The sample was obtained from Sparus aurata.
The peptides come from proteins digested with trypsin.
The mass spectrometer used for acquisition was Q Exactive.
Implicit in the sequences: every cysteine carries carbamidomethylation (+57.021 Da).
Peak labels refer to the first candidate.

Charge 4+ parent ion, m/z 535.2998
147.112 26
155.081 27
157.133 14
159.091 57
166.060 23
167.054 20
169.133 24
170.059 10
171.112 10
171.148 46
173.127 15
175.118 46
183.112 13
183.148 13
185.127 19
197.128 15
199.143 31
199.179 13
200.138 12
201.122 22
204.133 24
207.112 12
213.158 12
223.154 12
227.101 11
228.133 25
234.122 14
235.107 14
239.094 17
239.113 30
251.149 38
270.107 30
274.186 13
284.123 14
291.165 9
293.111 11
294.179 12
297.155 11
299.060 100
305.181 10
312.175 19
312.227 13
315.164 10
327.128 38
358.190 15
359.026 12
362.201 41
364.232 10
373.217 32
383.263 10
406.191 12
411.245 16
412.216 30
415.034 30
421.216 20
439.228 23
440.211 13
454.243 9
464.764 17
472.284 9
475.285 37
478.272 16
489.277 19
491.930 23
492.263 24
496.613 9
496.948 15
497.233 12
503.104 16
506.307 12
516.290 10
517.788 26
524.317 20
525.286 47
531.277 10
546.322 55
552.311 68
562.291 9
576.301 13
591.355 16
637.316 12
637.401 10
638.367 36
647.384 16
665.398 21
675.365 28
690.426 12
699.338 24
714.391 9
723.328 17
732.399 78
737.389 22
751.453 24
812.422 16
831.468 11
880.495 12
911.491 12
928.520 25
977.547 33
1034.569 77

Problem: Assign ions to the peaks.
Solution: 175.118 = y1 | 274.186 = y2 | 411.245 = y3 | 525.286 = y4 | 638.367 = y5 | 751.453 = y6 | 880.495 = y7 | 977.547 = y8 | 489.277 = y8^2 | 1034.569 = y9 | 517.788 = y9^2 | 737.389 = y14^2 | 491.930 = y14^3 | 239.113 = b2 | 439.228 = b4 | 552.311 = b5 | 665.398 = b6 | 421.216 = b4-H2O | 647.384 = b6-H2O | 524.317 = a5 | 637.401 = a6 | 228.133 = int(GIG) | 270.107 = int(PGD) | 284.123 = int(GPE) | 327.128 = int(PGDG) | 440.211 = int(PGDGI) | 478.272 = int(LLNH) | 497.233 = int(PGDGIG) | 492.263 = y14^3+i

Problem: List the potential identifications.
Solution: HTVTLIPGDGIGPELLNHVR (confidence 0.99)

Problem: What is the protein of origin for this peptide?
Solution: Isocitrate dehydrogenase [NAD] subunit, mitochondrial (IDH3G, A0A671XPW1), residues 76 to 95.

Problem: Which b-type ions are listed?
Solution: b2, b4, b5 and b6.

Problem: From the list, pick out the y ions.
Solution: y1, y2, y3, y4, y5, y6, y7, y8, y9 and y14.